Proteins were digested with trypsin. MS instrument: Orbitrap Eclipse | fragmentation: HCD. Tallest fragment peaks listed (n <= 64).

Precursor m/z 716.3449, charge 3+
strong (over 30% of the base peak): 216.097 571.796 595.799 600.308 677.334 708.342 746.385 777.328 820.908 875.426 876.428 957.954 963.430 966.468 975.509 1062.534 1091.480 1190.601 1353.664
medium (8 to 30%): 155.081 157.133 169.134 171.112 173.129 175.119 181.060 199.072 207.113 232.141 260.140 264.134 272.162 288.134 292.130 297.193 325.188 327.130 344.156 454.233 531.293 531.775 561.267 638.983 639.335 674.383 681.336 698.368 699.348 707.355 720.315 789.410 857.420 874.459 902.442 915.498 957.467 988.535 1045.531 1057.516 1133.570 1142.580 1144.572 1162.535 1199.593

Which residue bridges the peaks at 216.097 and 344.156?
They sit 128.059 apart, and that matches glutamine (Q) (residue mass 128.059).

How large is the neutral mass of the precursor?
A neutral mass of 2146.013 Da follows from (m/z − 1.00728) × 3.

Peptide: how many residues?
The peptide has 19 residues.

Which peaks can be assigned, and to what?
{"y1": 175.119, "b2-NH3": 199.072, "b2": 216.097, "internal QY-CO": 264.134, "internal QY": 292.130, "b3-NH3": 327.130, "b3": 344.156, "y9 2+": 531.775, "y11 2+": 595.799, "y5": 674.383, "y12 2+": 677.334, "y6": 789.410, "y15 2+": 820.908, "y16 2+": 902.442, "y17-H2O 2+": 957.467, "y17-NH3 2+": 957.954, "y17 2+": 966.468, "y8": 975.509, "y9": 1062.534, "y10": 1133.570, "y11": 1190.601, "y12": 1353.664}

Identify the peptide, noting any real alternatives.
#1 SQQYSSIYGASVSDEELKR (prob. 99%)

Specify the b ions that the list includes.
b2 and b3.

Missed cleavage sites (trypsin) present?
Yes, 1; the enzyme did not cut after K18.